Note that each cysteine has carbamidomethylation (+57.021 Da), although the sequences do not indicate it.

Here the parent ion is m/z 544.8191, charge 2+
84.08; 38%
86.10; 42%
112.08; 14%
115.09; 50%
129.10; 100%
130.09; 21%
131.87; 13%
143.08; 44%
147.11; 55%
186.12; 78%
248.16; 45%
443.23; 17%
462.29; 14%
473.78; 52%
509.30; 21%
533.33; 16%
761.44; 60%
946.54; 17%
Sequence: AAGKDLATLTK [0.99]
PTMs: none
Molecular formula: C47H85N13O16
Monoisotopic mass: 1087.6237 Da
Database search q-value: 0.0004
Observed mass: 1087.624 Da
Order not shown by the fragments: G3-K4, T8-L9
Ion assignments: y1-H2O 129.10, internal-GK 186.12, y7 761.44, y1 147.11, y9²⁺ 473.78, a2 115.09, y2 248.16, b2 143.08, Imm-L/I 86.10, Imm-K-NH3 84.08, y1-NH3 130.09, y10²⁺ 509.30, b5 443.23, y5 533.33, y4 462.29

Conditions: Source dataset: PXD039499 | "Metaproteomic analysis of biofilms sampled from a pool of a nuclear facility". Biofilms were scraped from the walls of a nuclear facility storage pool at four locations. Each sample was analysed once by metaproteomics to identify taxa and compare the functions of the two main genera. Recorded for this sample: organism: biofilm bacterial community (Sphingomonas, Caulobacter, Acidovorax); material: biofilm scraped from pool wall; setting: storage pool for radioactive materials in a nuclear facility. Protease: trypsin. Spectra from Q Exactive HF.